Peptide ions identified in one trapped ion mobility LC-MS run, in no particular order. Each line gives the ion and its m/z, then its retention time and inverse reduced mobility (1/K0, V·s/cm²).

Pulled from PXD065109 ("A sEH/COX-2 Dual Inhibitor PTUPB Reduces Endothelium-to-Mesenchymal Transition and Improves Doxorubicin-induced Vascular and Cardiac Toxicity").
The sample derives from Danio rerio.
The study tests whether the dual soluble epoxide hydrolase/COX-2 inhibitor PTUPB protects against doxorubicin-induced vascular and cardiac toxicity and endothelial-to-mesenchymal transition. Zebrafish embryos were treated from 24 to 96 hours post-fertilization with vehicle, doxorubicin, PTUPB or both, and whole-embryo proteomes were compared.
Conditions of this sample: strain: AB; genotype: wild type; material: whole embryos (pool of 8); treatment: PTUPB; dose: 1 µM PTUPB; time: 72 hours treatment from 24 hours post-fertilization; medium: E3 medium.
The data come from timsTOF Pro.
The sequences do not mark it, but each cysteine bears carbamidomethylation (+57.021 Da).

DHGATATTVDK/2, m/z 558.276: 16.1 min, 1/K0 0.817
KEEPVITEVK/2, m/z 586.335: 25.5 min, 1/K0 0.874
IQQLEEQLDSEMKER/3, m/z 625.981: 63.3 min, 1/K0 0.861
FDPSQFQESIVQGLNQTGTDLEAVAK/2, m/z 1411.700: 67.1 min, 1/K0 1.290
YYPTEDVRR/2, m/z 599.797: 58.2 min, 1/K0 0.885
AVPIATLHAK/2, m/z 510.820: 28.1 min, 1/K0 0.850
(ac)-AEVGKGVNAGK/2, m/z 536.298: 21.8 min, 1/K0 0.865
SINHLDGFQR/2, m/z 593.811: 64.1 min, 1/K0 0.882
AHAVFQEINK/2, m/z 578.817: 26.4 min, 1/K0 0.862
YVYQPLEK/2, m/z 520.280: 29.5 min, 1/K0 0.834
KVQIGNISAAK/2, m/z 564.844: 26.1 min, 1/K0 0.863
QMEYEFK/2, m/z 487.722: 29.0 min, 1/K0 0.816
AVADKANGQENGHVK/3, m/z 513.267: 16.2 min, 1/K0 0.764
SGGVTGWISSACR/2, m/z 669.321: 57.3 min, 1/K0 0.913
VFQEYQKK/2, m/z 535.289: 20.2 min, 1/K0 0.838
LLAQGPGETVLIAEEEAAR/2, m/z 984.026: 64.8 min, 1/K0 1.125
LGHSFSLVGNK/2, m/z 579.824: 31.3 min, 1/K0 0.861
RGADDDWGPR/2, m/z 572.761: 58.5 min, 1/K0 0.835
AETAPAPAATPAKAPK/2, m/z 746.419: 22.0 min, 1/K0 1.011
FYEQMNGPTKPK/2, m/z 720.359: 25.0 min, 1/K0 0.998
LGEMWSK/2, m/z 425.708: 56.1 min, 1/K0 0.746
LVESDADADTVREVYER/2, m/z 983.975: 59.8 min, 1/K0 1.217
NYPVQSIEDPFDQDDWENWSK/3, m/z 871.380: 66.4 min, 1/K0 0.918
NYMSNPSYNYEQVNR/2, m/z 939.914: 44.9 min, 1/K0 1.055
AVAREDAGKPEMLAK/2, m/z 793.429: 23.4 min, 1/K0 1.008
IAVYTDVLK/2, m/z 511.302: 59.2 min, 1/K0 0.807
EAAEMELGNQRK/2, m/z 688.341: 22.7 min, 1/K0 0.939
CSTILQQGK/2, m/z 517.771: 23.2 min, 1/K0 0.818
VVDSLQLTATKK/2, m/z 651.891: 28.8 min, 1/K0 0.948
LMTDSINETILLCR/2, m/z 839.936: 66.5 min, 1/K0 1.055
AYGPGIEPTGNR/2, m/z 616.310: 26.5 min, 1/K0 0.861
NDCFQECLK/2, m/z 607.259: 27.9 min, 1/K0 0.876
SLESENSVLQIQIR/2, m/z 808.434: 61.6 min, 1/K0 1.031
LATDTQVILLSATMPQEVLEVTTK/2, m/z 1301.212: 67.7 min, 1/K0 1.322
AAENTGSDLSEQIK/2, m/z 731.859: 26.4 min, 1/K0 0.962
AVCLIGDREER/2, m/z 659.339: 27.0 min, 1/K0 0.959
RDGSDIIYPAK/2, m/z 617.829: 26.5 min, 1/K0 0.889
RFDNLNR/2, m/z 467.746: 60.6 min, 1/K0 0.783
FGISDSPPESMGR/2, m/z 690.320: 54.0 min, 1/K0 0.918
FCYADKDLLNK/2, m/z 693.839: 64.6 min, 1/K0 0.959
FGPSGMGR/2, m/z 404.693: 25.0 min, 1/K0 0.718
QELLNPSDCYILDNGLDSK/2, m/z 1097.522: 61.1 min, 1/K0 1.202
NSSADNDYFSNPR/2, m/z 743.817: 26.8 min, 1/K0 0.971
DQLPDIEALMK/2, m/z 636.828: 66.4 min, 1/K0 0.877
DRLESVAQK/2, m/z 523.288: 20.4 min, 1/K0 0.813
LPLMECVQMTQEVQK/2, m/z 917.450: 61.5 min, 1/K0 1.090
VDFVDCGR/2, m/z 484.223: 27.7 min, 1/K0 0.801
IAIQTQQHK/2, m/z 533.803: 20.1 min, 1/K0 0.848
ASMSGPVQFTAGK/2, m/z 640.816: 51.5 min, 1/K0 0.901
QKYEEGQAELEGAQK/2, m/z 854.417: 22.9 min, 1/K0 1.022